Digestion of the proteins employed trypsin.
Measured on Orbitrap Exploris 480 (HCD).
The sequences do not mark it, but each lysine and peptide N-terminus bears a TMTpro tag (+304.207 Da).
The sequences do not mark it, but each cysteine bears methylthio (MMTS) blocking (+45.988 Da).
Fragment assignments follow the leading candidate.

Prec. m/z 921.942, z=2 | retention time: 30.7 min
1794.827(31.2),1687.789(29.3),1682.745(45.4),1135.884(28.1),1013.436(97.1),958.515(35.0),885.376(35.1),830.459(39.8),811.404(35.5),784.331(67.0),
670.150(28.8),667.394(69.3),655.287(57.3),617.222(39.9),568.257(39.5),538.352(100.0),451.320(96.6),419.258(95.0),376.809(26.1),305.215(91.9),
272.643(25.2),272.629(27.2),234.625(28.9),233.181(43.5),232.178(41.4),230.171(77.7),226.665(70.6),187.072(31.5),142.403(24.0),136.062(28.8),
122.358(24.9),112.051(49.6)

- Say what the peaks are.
  305.215 [intact tag], 419.258 [b(1)], 451.320 [y(1)], 538.352 [y(2)], 568.257 [b(2)], 655.287 [b(3)], 667.394 [y(3)], 784.331 [b(4)], 830.459 [y(4)], 885.376 [b(5)], 958.515 [y(5)], 1013.436 [b(6)]

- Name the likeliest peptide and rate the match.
  NCSETQYESK (99%)

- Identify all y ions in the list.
  y1, y2, y3, y4 and y5.

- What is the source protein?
  14-3-3 protein gamma (YWHAG, P61981), residues 111 to 120.

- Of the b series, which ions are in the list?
  b1, b2, b3, b4, b5 and b6.

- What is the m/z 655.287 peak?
  m/z 655.287 is identified as b(3), representing the first 3 residues (NCS), charge 1+.